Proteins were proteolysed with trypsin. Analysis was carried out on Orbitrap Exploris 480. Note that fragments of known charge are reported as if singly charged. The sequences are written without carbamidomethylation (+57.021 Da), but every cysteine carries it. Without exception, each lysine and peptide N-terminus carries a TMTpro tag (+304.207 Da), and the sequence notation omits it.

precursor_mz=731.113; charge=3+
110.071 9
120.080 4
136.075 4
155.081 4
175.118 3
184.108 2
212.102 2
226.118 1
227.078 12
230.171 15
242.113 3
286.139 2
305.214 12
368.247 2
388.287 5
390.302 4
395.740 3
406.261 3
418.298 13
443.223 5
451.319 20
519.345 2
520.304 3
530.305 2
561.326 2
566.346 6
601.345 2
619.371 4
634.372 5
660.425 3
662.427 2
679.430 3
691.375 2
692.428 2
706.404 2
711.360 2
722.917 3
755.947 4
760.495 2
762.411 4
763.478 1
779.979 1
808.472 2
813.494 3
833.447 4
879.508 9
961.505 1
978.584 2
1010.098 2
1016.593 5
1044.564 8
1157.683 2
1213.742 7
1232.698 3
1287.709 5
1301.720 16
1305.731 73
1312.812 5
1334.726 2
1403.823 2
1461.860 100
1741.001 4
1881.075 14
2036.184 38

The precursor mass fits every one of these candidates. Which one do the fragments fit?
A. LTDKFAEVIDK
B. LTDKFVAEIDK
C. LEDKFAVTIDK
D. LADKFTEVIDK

It's B: LTDKFVAEIDK. Matching b and y ions: 10 for A, 14 for B, 6 for C and 6 for D.

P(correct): 0.99
Ions assigned: 451.319 [y1], 566.346 [y2], 679.430 [y3], 808.472 [y4], 879.508 [y5], 978.584 [y6], 418.298 [b1], 519.345 [b2], 634.372 [b3], 1213.742 [b5], 1312.812 [b6], 692.428 [b7^2], 813.494 [b9^2], 1741.001 [b10], 390.302 [a1], 120.080 [imm. F], 305.214 [whole tag]